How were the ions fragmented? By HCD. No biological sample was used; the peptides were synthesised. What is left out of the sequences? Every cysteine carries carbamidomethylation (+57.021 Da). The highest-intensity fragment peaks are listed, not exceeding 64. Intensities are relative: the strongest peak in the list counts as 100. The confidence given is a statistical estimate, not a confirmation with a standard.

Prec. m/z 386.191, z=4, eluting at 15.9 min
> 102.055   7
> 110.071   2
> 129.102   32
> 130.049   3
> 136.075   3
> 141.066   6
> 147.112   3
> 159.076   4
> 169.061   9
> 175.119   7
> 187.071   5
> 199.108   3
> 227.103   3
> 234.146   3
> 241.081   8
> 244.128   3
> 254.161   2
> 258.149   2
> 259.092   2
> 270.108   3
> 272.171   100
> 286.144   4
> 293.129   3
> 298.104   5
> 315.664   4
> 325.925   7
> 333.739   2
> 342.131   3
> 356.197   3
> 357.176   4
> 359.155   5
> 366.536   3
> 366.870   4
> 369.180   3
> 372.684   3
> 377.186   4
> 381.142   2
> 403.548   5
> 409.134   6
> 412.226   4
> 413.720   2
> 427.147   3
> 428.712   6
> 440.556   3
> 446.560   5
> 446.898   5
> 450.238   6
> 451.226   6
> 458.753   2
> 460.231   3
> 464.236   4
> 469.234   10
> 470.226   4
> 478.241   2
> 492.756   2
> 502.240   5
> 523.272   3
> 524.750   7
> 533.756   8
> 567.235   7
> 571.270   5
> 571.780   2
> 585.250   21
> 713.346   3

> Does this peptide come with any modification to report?
No, there is none to report.

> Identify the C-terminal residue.
Arginine, R.

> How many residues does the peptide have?
Length: 13 residues.

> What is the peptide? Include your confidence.
EGEELKPEDKDPR - 0.99

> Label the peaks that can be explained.
m/z 102.055: a1
m/z 159.076: a2
m/z 169.061: b2-H2O
m/z 175.119: y1
m/z 187.071: b2
m/z 254.161: y2-H2O
m/z 258.149: y4++
m/z 272.171: y2
m/z 286.144: y7+++
m/z 298.104: b3-H2O
m/z 315.664: y5++
m/z 342.131: internal PED
m/z 359.155: internal DKD
m/z 366.536: y9+++
m/z 366.870: y9+++ M+1
m/z 427.147: b4-H2O
m/z 428.712: y7++
m/z 470.226: internal KPED
m/z 492.756: y8++
m/z 585.250: internal PEDKD

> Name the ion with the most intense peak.
m/z 272.171 is identified as y2, representing the last 2 residues (PR), charge 1+.